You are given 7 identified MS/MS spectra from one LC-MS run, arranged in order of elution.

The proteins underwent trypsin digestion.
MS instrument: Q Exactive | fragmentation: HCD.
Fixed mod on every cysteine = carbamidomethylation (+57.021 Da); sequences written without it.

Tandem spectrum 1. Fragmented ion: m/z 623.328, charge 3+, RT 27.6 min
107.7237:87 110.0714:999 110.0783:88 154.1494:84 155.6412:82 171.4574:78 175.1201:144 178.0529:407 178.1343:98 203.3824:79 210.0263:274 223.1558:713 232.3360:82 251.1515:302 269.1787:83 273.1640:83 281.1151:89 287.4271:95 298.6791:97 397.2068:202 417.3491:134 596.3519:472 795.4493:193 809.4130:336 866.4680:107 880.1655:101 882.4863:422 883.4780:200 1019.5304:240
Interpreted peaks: {"y1": 175.1201, "y6": 596.3519, "y6++": 298.6791, "y8": 795.4493, "y9": 882.4863, "y10": 1019.5304, "y15++": 809.4130, "b2": 251.1515, "a2": 223.1558, "H immonium": 110.0714}
Best hit: HIAYVHQHSAQPPGAVR (90%)
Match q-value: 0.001 | Measured neutral mass: 1866.962 Da | Order not shown by the fragments: H1-I2, A3-Q7, A10-Q11, P12-V16

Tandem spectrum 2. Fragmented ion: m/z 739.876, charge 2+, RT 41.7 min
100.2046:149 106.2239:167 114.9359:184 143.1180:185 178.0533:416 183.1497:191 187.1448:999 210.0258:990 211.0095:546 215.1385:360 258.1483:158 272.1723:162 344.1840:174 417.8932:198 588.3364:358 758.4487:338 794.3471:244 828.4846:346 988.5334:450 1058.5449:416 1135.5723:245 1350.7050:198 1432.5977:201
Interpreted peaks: {"y5": 588.3364, "y7": 758.4487, "y9": 988.5334, "y10": 1135.5723, "b2": 215.1385, "b3": 344.1840, "y2-NH3": 258.1483, "a2": 187.1448}
Best hit: TLEM[+15.9949]TEGIAELQK (90%)
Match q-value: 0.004 | Measured neutral mass: 1477.737 Da | Order not shown by the fragments: T1-L2, T5-E6, G7-I8, A9-K13

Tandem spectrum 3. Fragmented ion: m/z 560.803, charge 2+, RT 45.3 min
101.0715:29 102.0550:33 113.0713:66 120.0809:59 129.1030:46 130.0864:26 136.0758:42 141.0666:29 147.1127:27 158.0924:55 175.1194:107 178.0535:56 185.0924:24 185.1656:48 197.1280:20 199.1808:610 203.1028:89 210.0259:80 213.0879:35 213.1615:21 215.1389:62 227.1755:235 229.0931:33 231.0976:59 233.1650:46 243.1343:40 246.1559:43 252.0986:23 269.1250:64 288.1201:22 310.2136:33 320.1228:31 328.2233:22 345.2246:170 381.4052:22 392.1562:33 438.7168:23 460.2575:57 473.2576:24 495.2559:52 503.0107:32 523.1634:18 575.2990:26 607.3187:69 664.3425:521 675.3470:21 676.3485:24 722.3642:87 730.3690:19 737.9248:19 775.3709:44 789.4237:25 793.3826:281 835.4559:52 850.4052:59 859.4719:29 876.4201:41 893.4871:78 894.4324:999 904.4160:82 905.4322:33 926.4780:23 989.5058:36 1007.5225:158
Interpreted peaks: {"y1": 175.1194, "y2": 246.1559, "y3": 345.2246, "y5": 607.3187, "y6": 664.3425, "y7": 793.3826, "y8": 894.4324, "y9": 1007.5225, "b2": 227.1755, "b3": 328.2233, "y1-NH3": 158.0924, "y7-H2O": 775.3709, "y8-H2O": 876.4201, "y8-H2O++": 438.7168, "y9-H2O": 989.5058, "y9-H2O++": 495.2559, "b3-H2O": 310.2136, "a2": 199.1808, "internal-LT-H2O": 197.1280, "internal-TE-CO": 203.1028, "internal-TE-H2O": 213.0879, "internal-LT": 215.1389, "internal-TE": 231.0976, "internal-TEG": 288.1201, "internal-GFD": 320.1228, "E immonium": 102.0550, "F immonium": 120.0809}
Best hit: ILTEGFDVAR (99%)
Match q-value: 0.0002 | Measured neutral mass: 1119.591 Da | Order not shown by the fragments: F6-D7

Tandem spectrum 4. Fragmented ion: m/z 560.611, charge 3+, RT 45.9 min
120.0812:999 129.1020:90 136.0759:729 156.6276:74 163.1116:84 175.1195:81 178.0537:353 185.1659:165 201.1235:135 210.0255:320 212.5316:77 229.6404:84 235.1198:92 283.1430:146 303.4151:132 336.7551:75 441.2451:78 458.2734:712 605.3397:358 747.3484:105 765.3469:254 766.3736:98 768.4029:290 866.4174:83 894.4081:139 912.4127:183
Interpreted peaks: {"y1": 175.1195, "y4": 458.2734, "y4++": 229.6404, "y5": 605.3397, "y6": 768.4029, "b2": 235.1198, "b8": 765.3469, "b9": 912.4127, "y4-NH3": 441.2451, "b8-H2O": 747.3484, "b9-H2O": 894.4081, "F immonium": 120.0812, "Y immonium": 136.0759}
Best hit: HPLEGSSGFYFPSVR (90%)
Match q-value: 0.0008 | Measured neutral mass: 1678.811 Da | Order not shown by the fragments: H1-P2, L3-G8, P12-V14

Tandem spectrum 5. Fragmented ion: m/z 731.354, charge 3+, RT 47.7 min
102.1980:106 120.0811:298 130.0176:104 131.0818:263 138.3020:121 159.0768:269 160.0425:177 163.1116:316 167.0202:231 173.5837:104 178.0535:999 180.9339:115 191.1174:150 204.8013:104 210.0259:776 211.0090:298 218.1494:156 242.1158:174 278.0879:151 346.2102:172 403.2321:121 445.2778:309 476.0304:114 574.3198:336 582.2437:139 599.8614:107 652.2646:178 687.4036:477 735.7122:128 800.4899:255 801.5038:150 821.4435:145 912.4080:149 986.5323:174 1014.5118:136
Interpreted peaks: {"y2": 218.1494, "y3": 346.2102, "y4": 445.2778, "y5": 574.3198, "y6": 687.4036, "y7": 800.4899, "b2": 159.0768, "b9": 912.4080, "b3-H2O": 242.1158, "b12-H2O++": 652.2646, "a2": 131.0818, "F immonium": 120.0811}
Best hit: SATAVTHEDFM[+15.9949]DAILEVQAK (90%)
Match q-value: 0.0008 | Measured neutral mass: 2191.040 Da | Order not shown by the fragments: S1-A2, T3-D9, F10-A13, A19-K20

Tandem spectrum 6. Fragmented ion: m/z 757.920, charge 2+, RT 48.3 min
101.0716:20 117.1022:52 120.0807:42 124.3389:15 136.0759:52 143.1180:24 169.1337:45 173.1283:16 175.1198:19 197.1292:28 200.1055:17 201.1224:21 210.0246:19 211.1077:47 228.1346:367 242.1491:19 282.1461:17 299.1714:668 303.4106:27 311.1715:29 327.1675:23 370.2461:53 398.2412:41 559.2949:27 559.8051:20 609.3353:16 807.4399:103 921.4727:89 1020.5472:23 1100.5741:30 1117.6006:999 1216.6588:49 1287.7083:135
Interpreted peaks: {"y1": 175.1198, "y5": 609.3353, "y7": 807.4399, "y8": 921.4727, "y9": 1020.5472, "y10": 1117.6006, "y10++": 559.2949, "y11": 1216.6588, "y12": 1287.7083, "b2": 228.1346, "b3": 299.1714, "b4": 398.2412, "y10-NH3": 1100.5741, "b2-NH3": 211.1077, "b3-NH3": 282.1461, "a4": 370.2461, "internal-VP-CO": 169.1337, "internal-VT-CO": 173.1283, "internal-VP": 197.1292, "internal-VT": 201.1224, "internal-PVN": 311.1715, "Q immonium": 101.0716, "F immonium": 120.0807}
Best hit: VQAVPVNPTSFVTR (99%)
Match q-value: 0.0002 | Measured neutral mass: 1513.825 Da | Order not shown by the fragments: V1-Q2, P8-T9, S10-T13

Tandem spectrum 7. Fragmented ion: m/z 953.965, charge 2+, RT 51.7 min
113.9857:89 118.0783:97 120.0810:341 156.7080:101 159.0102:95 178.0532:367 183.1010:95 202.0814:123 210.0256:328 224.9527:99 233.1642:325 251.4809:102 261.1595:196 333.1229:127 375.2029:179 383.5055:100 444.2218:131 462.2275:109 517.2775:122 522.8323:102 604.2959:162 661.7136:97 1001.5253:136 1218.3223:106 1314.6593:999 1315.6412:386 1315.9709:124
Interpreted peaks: {"y5": 604.2959, "y9": 1001.5253, "y12": 1314.6593, "b2": 261.1595, "b3": 375.2029, "b4": 462.2275, "b4-H2O": 444.2218, "a2": 233.1642, "internal-NS": 202.0814, "internal-NSM": 333.1229, "F immonium": 120.0810}
Best hit: FINSMPTDANVLNEVDK (90%)
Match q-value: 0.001 | Measured neutral mass: 1905.915 Da | Order not shown by the fragments: F1-I2, P6-D8, A9-L12, N13-K17